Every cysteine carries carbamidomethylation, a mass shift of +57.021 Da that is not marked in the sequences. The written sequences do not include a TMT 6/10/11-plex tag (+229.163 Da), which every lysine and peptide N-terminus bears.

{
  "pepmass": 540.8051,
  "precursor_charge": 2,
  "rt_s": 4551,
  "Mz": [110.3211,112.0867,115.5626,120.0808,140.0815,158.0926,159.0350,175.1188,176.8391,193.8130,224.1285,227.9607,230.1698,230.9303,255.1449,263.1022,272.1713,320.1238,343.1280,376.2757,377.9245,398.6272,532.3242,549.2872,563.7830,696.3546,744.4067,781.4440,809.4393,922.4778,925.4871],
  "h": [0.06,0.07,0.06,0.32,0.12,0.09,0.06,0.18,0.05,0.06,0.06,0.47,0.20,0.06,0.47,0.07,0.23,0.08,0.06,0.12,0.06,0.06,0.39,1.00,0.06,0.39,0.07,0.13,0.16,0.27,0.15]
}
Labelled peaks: {"y1 +R": 175.1188, "y2 +P": 272.1713, "y4 +FL": 532.3242, "b3 +GFD": 549.2872, "b4 +F": 696.3546, "b5 +L": 809.4393, "y1-NH3": 158.0926, "y2-NH3": 255.1449, "a5": 781.4440, "internal FD": 263.1022, "R-NH3 immonium": 112.0867, "F immonium": 120.0808, "tag ion": 230.1698}
Ranking: {"GFDFLPR": "probable, 90%"}
Calculated monoisotopic mass: 1079.5967 Da; Precursor mass error: -0.9 ppm; Intensity explained: 66%; Cleavages seen: 4 of 6; Protein's organism: Drosophila melanogaster; Precursor neutral mass: 1079.596 Da; Order taken from the database: G1-D3

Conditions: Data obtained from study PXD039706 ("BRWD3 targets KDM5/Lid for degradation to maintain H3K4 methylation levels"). The sample under study is from Drosophila melanogaster. The study asks how the Cul4-DDB1 substrate receptor BRWD3 controls H3K4 methylation in Drosophila. Anti-HA immunoprecipitates from embryos expressing BRWD3-HA and from Oregon-R control embryos (three biological replicates each) were TMT-labelled, pooled and analysed together to find BRWD3 interactors. The sample: material: embryos; time: 18-24 h after egg laying; extract: anti-HA immunoprecipitation; mixed conditions: BRWD3-HA IP and Oregon-R control IP, 3 replicates each. The proteins underwent trypsin digestion. Instrument: Orbitrap Fusion, HCD.